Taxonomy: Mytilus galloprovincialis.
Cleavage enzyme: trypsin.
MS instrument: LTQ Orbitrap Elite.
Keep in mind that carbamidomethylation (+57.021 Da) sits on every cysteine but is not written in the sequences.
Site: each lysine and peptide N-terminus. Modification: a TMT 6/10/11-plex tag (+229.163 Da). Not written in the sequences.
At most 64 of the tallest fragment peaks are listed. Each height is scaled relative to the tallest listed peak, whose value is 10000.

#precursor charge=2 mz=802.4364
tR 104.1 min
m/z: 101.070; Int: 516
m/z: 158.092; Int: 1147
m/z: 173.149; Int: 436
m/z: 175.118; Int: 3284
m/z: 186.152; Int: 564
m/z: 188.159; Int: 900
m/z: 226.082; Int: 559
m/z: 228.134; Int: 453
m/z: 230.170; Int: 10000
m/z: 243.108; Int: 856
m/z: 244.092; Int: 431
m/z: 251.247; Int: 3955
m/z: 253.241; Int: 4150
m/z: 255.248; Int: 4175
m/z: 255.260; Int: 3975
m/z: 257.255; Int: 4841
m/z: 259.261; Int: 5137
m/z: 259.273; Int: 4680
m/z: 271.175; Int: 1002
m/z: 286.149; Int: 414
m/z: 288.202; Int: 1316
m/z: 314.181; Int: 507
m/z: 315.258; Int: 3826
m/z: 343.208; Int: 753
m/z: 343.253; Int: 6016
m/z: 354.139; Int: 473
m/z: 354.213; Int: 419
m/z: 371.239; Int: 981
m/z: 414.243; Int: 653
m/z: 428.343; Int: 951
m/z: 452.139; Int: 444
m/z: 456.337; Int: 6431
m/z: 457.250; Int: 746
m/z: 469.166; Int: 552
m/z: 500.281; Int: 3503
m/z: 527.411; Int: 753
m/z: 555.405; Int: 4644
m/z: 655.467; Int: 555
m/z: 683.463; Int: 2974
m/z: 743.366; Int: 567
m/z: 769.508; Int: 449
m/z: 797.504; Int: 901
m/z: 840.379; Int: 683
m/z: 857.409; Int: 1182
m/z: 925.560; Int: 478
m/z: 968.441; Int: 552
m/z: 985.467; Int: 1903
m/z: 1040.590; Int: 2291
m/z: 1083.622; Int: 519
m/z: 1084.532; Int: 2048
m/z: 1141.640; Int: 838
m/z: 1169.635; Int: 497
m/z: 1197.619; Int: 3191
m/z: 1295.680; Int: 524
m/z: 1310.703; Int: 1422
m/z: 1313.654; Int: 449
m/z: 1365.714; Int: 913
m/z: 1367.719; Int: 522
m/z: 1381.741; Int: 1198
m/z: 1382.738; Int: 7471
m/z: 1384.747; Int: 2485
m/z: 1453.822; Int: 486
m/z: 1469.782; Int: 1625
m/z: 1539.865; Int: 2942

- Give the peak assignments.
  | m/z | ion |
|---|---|
| 175.118 | y1 +R |
| 288.202 | y2 +L |
| 343.253 | b1 +L |
| 456.337 | b2 +L |
| 555.405 | b3 +V |
| 683.463 | b4 +Q |
| 797.504 | b5 +N |
| 925.560 | b6 +Q |
| 1040.590 | b7 +D |
| 1169.635 | b8 +E |
| 158.092 | y1-NH3 |
| 271.175 | y2-NH3 |
| 371.239 | y3-CH4SO |
| 500.281 | y4-CH4SO |
| 743.366 | y6-CH4SO |
| 857.409 | y7-CH4SO |
| 985.467 | y8-CH4SO |
| 1084.532 | y9-CH4SO |
| 1197.619 | y10-CH4SO |
| 315.258 | a1 |
| 428.343 | a2 |
| 527.411 | a3 |
| 655.467 | a4 |
| 769.508 | a5 |
| 1141.640 | a8 |
| 101.070 | imm. Q |
| 230.170 | whole tag |

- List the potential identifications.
  LLVQNQDEM(ox)LR
Posterior probability: 99%

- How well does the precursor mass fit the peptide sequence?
  The error is -1.2 ppm, given a calculated m/z of 802.4374.

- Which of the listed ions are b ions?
  b1, b2, b3, b4, b5, b6, b7 and b8.

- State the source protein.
  ADP/ATP translocase (MGAL_10B012675, A0A8B6GV47), residues 33 to 43.

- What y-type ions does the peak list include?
  y1 and y2.